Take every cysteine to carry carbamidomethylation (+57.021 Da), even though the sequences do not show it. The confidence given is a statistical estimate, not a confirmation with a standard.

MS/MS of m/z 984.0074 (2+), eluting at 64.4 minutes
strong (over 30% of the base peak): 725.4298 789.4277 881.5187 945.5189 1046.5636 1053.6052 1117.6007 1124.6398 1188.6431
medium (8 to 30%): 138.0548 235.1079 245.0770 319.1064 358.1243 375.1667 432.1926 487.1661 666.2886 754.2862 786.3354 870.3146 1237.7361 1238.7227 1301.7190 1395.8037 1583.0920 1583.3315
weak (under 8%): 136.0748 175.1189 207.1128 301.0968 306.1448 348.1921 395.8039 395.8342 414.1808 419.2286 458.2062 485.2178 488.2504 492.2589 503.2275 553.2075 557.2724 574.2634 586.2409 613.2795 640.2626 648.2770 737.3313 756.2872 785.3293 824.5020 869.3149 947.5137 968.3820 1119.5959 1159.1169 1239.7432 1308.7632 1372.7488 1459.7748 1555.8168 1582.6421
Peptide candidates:
1. YAICSAIAATGVPSLVM[Oxidation]AR | high
Elemental formula: C85H143N23O26S2
Cleavages seen: 12 of 18
Observed mass: 1966.000 Da
Matched peaks: {"y1": 175.12, "y4": 492.26, "y7": 789.43, "y9": 945.52, "y10": 1046.56, "y11": 1117.60, "y12": 1188.64, "y13": 1301.72, "y14": 1372.75, "y15": 1459.77, "b2": 235.11, "b3": 348.19, "b6": 666.29, "y7-CH4SO": 725.43, "y8-CH4SO": 824.50, "y9-CH4SO": 881.52, "y11-CH4SO": 1053.61, "y12-CH4SO": 1124.64, "y14-CH4SO": 1308.76, "y16-CH4SO": 1555.82, "b6-H2O": 648.28, "a2": 207.11, "int(CSA-H2O)": 301.10, "int(CSA)": 319.11, "int(AICS)": 432.19, "Y immonium": 136.07}

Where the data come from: Sample source (organism): Schistosoma mansoni. Sample details: material: esophageal fragment; time: adult, 45 days after mouse infection. Digestion protease: trypsin.